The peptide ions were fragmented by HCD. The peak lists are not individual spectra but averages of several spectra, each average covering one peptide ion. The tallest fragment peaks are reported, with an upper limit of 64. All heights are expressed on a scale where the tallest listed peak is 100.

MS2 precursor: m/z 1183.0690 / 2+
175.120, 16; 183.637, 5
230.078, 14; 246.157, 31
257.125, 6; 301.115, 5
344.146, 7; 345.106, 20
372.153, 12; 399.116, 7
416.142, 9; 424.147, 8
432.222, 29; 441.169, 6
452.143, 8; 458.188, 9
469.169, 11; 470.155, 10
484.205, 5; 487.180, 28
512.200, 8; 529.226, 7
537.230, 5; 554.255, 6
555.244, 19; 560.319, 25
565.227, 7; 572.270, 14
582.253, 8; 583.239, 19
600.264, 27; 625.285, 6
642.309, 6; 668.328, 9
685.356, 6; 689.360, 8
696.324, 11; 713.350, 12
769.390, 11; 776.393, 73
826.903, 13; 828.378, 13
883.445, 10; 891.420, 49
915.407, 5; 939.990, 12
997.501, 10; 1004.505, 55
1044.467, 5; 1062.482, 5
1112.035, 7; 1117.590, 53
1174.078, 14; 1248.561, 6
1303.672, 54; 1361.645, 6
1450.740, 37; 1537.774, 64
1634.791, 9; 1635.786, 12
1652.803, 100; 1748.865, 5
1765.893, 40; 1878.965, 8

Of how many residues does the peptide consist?
Its length is 21 residues.

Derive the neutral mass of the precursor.
M = (m/z − 1.00728) × 2 = 2364.123 Da.

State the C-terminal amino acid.
R, that is, arginine.

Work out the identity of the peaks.
y1: 175.120
int(ND): 230.078
y2: 246.157
b3: 257.125
int(AND): 301.115
int(DDL): 344.146
int(NDD): 345.106
b4: 372.153
int(ANDD): 416.142
y4: 432.222
int(NDDL): 458.188
b5-H2O: 469.169
b5-NH3: 470.155
b5: 487.180
y5: 560.319
a6: 572.270
b6-H2O: 582.253
b6-NH3: 583.239
b6: 600.264
a7: 685.356
y6: 689.360
b7-NH3: 696.324
b7: 713.350
y13(2+): 769.390
y7: 776.393
y14(2+): 826.903
b8: 828.378
y15(2+): 883.445
y8: 891.420
b9: 915.407
y16(2+): 939.990
y17(2+): 997.501
y9: 1004.505
b10-H2O: 1044.467
b10: 1062.482
y19(2+): 1112.035
y10: 1117.590
precursor-H2O(2+): 1174.078
b11: 1248.561
y11: 1303.672
b12: 1361.645
y12: 1450.740
y13: 1537.774
y14-H2O: 1634.791
y14-NH3: 1635.786
y14: 1652.803
y15-NH3: 1748.865
y15: 1765.893
y16: 1878.965

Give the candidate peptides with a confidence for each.
- AANDDLLN(+0.98)SFWLLDSEKGEAR, firm, 99%